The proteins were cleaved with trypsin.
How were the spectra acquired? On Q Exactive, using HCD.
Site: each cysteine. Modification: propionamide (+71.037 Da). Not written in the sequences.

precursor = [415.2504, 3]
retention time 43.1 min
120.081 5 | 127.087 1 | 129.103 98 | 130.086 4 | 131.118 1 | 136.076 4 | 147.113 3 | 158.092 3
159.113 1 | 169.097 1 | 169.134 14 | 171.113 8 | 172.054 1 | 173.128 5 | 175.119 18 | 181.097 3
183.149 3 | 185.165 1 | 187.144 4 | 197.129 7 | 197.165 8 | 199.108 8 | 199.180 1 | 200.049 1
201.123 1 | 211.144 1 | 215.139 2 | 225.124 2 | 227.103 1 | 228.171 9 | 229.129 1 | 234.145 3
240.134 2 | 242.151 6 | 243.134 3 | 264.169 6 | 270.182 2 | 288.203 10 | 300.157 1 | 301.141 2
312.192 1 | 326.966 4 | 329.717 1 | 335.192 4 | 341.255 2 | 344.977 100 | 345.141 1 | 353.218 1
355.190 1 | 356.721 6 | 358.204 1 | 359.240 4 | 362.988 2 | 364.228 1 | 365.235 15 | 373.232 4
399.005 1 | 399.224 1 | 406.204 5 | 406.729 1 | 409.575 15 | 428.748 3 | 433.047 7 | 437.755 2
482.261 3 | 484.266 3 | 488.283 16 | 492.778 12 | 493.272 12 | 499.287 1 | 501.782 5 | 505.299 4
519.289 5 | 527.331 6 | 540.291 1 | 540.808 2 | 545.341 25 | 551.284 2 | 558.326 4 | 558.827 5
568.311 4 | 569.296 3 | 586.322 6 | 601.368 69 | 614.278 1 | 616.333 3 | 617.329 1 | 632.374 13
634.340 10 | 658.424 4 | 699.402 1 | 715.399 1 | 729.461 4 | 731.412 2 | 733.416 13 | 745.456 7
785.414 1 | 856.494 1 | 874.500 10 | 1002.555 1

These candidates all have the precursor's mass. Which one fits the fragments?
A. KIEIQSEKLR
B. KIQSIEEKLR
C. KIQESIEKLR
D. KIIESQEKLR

Option C. b and y ions matched to peaks: 8 for A, 9 for B, 15 for C and 7 for D.

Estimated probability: 99%
Peaks accounted for: y4 (545.341), y1 (175.119), p-NH3^3 (409.575), y8-NH3^2 (493.272), y8-H2O^2 (492.778), y7 (874.500), y2 (288.203), y6 (745.456), b5 (586.322), y4-H2O^2 (264.169), y4-H2O (527.331), y9^2 isotope (558.827), y8^2 (501.782), y6^2 (373.232), y9^2 (558.326), b5-H2O (568.311), y5 (658.424), b5-NH3 (569.296), b4-NH3 (482.261), y1-NH3 (158.092), y7-H2O^2 (428.748), y7^2 (437.755), int QES (345.141), y7-H2O (856.494), b4 (499.287), b3-NH3 (353.218), y5^2 (329.717), y8 (1002.555), y6-H2O^2 (364.228), b6 (699.402)